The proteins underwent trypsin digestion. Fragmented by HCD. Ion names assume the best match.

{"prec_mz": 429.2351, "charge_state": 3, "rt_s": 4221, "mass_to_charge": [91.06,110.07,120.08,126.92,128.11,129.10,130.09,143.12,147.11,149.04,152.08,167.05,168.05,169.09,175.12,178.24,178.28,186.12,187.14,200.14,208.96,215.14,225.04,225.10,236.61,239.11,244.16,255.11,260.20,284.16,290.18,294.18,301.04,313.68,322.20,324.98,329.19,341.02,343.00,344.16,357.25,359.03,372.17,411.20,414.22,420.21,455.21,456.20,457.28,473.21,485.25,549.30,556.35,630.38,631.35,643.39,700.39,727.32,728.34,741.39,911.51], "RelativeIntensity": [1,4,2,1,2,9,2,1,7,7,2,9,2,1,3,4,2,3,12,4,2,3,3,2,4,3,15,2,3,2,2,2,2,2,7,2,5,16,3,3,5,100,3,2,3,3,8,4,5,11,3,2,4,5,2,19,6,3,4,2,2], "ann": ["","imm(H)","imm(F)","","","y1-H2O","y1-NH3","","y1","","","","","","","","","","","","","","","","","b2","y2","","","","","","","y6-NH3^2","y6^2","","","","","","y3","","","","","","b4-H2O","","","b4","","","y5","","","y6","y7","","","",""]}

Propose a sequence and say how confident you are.
#1 HTFSIGSQALPK | secure, 99%

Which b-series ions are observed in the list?
b2 and b4.

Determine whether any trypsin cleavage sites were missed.
The peptide contains none.

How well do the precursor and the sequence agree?
The deviation from the calculated m/z of 429.2348 is +0.6 ppm.